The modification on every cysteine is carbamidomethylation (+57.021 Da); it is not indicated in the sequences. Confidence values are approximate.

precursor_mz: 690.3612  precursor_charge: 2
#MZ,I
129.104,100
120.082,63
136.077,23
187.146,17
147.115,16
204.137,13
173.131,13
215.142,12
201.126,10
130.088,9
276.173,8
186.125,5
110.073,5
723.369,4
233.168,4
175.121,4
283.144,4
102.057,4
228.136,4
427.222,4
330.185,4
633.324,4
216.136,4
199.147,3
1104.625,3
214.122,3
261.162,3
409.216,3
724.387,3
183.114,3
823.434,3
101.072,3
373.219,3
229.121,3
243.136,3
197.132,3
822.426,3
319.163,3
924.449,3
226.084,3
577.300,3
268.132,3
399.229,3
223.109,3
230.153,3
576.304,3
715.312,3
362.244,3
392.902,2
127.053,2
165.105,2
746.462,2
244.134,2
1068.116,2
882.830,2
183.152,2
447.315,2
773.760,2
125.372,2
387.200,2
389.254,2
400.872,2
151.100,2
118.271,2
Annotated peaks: no ion series assigned
Candidate: unidentified
Neutral mass: 1378.708 Da

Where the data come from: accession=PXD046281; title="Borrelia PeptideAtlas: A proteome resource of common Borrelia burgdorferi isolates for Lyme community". Derived from Borreliella burgdorferi. Recorded for this sample: strain: B31; time: stationary phase; method: Q Exactive.